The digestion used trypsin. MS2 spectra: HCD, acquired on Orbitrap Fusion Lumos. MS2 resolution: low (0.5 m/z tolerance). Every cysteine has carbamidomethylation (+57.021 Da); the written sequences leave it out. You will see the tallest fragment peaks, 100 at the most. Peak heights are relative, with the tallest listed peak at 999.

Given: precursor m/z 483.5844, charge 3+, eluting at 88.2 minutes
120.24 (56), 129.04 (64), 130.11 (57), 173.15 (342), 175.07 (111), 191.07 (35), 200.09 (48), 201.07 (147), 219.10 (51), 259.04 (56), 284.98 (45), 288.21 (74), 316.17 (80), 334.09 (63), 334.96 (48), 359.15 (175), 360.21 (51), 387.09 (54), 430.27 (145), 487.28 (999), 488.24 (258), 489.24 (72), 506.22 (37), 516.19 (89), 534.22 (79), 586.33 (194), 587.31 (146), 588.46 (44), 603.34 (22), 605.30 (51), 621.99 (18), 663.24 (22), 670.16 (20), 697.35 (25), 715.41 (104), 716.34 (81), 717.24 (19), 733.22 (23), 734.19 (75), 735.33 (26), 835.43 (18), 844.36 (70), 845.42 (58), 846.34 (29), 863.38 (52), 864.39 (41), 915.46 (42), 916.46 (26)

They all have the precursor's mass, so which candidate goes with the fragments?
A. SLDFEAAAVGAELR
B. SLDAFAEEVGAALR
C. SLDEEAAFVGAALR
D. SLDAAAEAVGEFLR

SLDAFAEEVGAALR, choice B. Compare the matched b and y ions: 8 for A, 16 for B, 11 for C and 5 for D.

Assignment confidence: high
Fragment assignments: 173.15 a2; 175.07 y1; 201.07 b2; 316.17 b3; 359.15 y3 or a4; 387.09 b4; 430.27 y4; 487.28 y5; 488.24 y5+i; 506.22 a5; 516.19 b5-18; 534.22 b5; 586.33 y6; 605.30 b6; 697.35 y7-18; 715.41 y7; 734.19 b7; 735.33 b7+i; 844.36 y8; 863.38 b8; 915.46 y9; 916.46 y9+i